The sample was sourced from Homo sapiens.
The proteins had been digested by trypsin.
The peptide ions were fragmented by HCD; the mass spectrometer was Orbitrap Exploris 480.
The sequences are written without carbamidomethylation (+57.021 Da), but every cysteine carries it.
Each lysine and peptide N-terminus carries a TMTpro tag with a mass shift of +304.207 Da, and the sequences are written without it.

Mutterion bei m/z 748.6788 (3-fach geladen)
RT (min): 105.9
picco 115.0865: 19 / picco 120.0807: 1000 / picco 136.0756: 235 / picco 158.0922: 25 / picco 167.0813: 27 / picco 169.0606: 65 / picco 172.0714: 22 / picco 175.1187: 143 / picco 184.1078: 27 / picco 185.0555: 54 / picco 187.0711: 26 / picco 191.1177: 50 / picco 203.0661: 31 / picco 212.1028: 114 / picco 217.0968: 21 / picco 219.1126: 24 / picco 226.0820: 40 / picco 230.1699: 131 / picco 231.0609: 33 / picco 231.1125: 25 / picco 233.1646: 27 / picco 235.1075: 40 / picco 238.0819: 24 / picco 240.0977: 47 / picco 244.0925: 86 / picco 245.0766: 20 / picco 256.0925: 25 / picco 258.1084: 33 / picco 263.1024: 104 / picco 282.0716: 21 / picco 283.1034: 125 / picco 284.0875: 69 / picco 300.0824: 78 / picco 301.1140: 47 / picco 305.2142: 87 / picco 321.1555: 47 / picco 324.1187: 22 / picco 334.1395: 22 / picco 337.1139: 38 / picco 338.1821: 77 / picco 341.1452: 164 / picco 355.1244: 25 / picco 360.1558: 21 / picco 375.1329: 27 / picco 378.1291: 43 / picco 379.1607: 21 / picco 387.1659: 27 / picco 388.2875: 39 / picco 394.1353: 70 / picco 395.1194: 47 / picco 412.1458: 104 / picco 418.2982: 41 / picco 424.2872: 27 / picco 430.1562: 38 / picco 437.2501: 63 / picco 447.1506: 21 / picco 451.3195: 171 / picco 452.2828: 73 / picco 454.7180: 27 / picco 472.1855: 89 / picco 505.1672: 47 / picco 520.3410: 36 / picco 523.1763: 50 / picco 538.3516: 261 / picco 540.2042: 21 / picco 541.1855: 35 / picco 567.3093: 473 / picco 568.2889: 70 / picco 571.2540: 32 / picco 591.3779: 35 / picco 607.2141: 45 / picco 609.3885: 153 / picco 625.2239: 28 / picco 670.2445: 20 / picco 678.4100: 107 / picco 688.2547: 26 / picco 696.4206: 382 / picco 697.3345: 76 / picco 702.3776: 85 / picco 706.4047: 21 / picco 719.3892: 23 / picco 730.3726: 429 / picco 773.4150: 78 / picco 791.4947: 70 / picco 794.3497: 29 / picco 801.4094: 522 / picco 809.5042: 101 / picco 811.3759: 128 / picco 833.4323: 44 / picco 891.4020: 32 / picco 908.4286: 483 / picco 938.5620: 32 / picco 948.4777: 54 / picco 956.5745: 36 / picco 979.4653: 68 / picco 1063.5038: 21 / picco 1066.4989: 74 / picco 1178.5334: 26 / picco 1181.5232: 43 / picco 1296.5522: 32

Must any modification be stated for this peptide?
No, there is none to report.

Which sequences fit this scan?
FDYAFDDSAPNEMVYR - 99%

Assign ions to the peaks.
120.0807 → imm F
136.0756 → imm Y
158.0922 → y1-NH3
175.1187 → y1
184.1078 → int PN-CO
185.0555 → int DS-H2O
191.1177 → int AF-CO
203.0661 → int DS
212.1028 → int PN
219.1126 → int AF
226.0820 → int NE-H2O
231.0609 → int DD
235.1075 → int YA
244.0925 → int NE
263.1024 → int FD
305.2142 → intact tag
321.1555 → y2-NH3
334.1395 → int AFD
338.1821 → y2
341.1452 → int PNE
360.1558 → int EMV
375.1329 → int NEM
378.1291 → int FDD
424.2872 → a1
437.2501 → y3
452.2828 → b1
454.7180 → y7++
472.1855 → int PNEM
567.3093 → b2
568.2889 → y4
571.2540 → int PNEMV
697.3345 → y5
702.3776 → a3
730.3726 → b3
773.4150 → a4
794.3497 → y6-NH3
801.4094 → b4
811.3759 → y6
891.4020 → y7-NH3
908.4286 → y7
948.4777 → b5
979.4653 → y8
1063.5038 → b6
1066.4989 → y9
1178.5334 → b7
1181.5232 → y10
1296.5522 → y11

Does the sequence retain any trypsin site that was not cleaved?
None present.

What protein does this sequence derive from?
Kinesin-like protein KIF2A (KIF2A, O00139), residues 276 to 291.

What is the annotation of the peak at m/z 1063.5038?
m/z 1063.5038 is due to b6, that is, the first 6 residues (FDYAFD), charge 1+.

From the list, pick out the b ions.
b1, b2, b3, b4, b5, b6 and b7.